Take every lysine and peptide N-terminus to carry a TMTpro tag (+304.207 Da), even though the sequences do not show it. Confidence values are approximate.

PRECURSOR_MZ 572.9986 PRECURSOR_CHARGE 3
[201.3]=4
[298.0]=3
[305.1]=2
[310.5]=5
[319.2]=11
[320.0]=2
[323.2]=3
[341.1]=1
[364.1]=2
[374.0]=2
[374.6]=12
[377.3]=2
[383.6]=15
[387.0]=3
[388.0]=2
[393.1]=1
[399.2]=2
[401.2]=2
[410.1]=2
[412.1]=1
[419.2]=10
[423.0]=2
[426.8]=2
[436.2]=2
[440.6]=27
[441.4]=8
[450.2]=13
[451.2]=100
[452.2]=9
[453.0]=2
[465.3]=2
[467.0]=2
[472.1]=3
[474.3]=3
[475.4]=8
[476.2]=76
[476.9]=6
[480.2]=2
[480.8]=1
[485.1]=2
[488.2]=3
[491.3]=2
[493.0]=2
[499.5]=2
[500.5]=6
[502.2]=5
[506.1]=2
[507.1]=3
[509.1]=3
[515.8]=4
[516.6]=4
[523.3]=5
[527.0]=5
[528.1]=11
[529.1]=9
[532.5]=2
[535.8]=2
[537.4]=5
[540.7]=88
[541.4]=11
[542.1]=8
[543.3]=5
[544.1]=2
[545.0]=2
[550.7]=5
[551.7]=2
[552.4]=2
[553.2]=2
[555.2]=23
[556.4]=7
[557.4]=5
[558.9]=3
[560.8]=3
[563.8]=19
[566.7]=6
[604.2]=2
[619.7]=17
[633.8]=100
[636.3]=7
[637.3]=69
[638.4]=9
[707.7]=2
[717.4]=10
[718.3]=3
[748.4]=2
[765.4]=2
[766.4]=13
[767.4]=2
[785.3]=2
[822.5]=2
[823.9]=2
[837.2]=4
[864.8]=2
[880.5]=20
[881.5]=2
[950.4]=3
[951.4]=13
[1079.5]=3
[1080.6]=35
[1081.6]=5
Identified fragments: 319.2 (y2^2+) | 383.6 (y3^2+) | 419.2 (y4^2+) | 440.6 (b5^2+) | 451.2 (y1) | 452.2 (y1 13C) | 475.4 (b2) | 476.2 (b6^2+) | 540.7 (b7^2+) | 633.8 (b8^2+) | 637.3 (y2) | 638.4 (y2 13C) | 717.4 (b4) | 718.3 (b4 13C) | 766.4 (y3) | 767.4 (y3 13C) | 880.5 (b5) | 881.5 (b5 13C) | 951.4 (b6) | 1080.6 (b7) | 1081.6 (b7 13C)
Sequences that fit:
#1 GLELYAEWK 99%
Calculated monoisotopic mass: 1715.9744 Da
Bond coverage: 6 of 8
Termini: one end was not made by the enzyme
Order not shown by the fragments: G1-L2, E3-L4

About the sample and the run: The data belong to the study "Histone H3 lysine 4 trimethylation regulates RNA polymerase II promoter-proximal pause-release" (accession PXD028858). Organism: Mus musculus. Proteolysis: trypsin. Which instrument and fragmentation? Orbitrap Fusion Lumos and CID. Fragment m/z values are accurate only to about 0.5.